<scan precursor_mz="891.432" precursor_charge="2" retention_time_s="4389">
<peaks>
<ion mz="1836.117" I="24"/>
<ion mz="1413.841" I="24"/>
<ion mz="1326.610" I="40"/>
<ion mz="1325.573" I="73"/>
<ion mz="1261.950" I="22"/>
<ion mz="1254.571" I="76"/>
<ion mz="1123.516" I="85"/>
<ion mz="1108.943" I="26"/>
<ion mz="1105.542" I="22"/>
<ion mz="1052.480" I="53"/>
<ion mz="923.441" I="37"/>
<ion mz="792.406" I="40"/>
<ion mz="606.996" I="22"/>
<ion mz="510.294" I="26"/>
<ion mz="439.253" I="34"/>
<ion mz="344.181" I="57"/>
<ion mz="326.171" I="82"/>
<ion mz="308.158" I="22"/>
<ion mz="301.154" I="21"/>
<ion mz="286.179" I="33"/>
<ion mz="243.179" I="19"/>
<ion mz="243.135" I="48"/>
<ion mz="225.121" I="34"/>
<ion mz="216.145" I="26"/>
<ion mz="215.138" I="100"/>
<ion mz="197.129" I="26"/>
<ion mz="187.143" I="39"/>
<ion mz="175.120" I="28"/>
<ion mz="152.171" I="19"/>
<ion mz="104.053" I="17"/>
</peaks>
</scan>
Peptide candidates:
* EITLAMAEMFNNELR [confident, 99%]
Chemical formula: C76H124N20O25S2
Calculated mass: 1780.8488 Da
Matched intensity: 70%
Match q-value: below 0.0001
Source protein: HTH-type transcriptional repressor FabR (fabR, A0A045HAL4)
Location: 149-163
Neutral mass: 1780.849 Da
Order not shown by the fragments: E1-I2, F10-L14
Peak assignments: immonium M 104.05; y1 175.12; a2 215.14; b2-H2O 225.12; b2 243.14; int(TLA) 286.18; b3-H2O 326.17; b3 344.18; b4-H2O 439.25; b5-H2O 510.29; y6 792.41; y7 923.44; y8 1052.48; y9 1123.52; y10 1254.57; y11 1325.57

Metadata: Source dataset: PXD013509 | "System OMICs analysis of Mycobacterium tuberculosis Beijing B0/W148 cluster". The analysed material came from Mycobacterium tuberculosis. Conditions of this sample: material: cells; medium: Middlebrook 7H9 with OADC; extract: whole-cell lysate, in-gel trypsin digest. Cleavage enzyme: trypsin. MS used: Q Exactive.